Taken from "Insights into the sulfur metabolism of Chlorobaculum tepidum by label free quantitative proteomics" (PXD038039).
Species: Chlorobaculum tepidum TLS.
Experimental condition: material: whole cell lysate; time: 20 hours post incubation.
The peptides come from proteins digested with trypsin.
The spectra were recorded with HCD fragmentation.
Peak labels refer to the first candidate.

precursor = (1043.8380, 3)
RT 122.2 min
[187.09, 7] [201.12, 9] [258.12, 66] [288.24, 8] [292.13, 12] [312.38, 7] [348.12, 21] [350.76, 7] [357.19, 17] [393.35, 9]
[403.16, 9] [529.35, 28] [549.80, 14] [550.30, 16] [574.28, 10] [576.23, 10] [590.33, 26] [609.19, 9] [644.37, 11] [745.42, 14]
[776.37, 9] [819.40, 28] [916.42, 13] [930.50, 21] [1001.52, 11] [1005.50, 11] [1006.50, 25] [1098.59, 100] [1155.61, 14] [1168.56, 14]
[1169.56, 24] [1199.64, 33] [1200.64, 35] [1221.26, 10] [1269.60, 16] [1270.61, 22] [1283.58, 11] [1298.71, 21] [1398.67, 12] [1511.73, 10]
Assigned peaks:
| m/z | ion |
|---|---|
| 201.12 | internal-TV |
| 258.12 | b2 |
| 292.13 | internal-YQ |
| 357.19 | b3 |
| 529.35 | y5 |
| 549.80 | y11 2+ |
| 550.30 | y11 2+ isotope |
| 644.37 | y6 |
| 745.42 | y7 |
| 776.37 | b6 |
| 930.50 | y9 |
| 1001.52 | y10 |
| 1098.59 | y11 |
| 1168.56 | y22-H2O 2+ |
| 1199.64 | y12 |
| 1200.64 | y12 isotope |
| 1298.71 | y13 |
Likeliest peptide: AWVYQQYDSM[Oxidation]VQTNTVTPAGQTDAAVIR
Confidence: 0.90
Lower-ranked matches: nothing close
Molecular formula: C136H209N37O46S; Protein's organism: Chlorobaculum tepidum
Further peaks fit a co-eluting peptide: TMDLDLQTYSVGGDSTINR (2+), giving b3 348.12, b5 576.23, y5 590.33, y8 819.40, y10 1005.50, y12 1269.60